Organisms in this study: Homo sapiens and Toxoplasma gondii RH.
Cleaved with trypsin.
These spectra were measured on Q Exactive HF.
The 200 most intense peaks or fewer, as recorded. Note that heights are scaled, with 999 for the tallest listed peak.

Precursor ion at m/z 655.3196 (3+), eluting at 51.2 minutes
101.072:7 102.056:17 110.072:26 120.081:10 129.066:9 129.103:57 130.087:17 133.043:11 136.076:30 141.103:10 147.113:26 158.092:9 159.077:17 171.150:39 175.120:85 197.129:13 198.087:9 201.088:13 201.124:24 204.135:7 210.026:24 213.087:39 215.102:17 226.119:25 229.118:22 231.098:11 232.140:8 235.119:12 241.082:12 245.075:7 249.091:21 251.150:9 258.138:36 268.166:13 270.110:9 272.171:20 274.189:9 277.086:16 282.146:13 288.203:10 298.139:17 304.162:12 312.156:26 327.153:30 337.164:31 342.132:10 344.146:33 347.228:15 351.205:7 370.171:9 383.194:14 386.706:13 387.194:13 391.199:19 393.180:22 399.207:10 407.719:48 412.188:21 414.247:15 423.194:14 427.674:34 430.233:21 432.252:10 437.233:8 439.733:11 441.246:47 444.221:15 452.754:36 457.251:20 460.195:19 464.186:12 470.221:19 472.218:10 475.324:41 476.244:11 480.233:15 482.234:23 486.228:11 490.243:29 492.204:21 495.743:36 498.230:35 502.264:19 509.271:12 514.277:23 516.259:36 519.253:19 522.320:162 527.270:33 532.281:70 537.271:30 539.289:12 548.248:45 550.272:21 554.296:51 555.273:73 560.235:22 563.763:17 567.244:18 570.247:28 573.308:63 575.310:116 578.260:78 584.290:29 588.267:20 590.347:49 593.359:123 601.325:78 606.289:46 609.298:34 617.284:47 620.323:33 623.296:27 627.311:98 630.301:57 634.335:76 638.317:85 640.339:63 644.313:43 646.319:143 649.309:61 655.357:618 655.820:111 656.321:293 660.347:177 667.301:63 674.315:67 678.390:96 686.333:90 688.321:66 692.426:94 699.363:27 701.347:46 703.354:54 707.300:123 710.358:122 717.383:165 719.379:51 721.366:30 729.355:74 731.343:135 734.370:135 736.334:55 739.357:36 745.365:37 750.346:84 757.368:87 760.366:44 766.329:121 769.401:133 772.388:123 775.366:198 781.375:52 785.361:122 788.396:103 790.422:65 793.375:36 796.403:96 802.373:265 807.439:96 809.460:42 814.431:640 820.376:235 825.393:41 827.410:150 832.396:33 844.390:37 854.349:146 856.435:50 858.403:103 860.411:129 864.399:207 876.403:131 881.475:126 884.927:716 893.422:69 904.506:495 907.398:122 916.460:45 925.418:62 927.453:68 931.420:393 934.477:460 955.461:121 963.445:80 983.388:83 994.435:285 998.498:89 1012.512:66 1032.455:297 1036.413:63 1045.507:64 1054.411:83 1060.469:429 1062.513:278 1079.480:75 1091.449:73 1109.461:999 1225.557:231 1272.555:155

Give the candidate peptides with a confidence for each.
TREETNAEEPDVAPLHR 0.99

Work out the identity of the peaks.
imm E	102.056
imm H	110.072
y1-NH3	158.092
y1	175.120
b3-NH3	370.171
b7-NH3++	393.180
y8++	452.754
b4-H2O	498.230
y4	522.320
b10-H2O++	570.247
y5	593.359
b5	617.284
parent-H2O+++	649.309
y6	692.426
b6	731.343
b7-NH3	785.361
y7-NH3	790.422
b7	802.373
y7	807.439
y8	904.506
b8	931.420
b9	1060.469
b11	1272.555

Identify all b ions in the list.
b5, b6, b7, b8, b9 and b11.

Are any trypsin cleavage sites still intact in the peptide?
The missed-cleavage count is 1, with no cut after R2.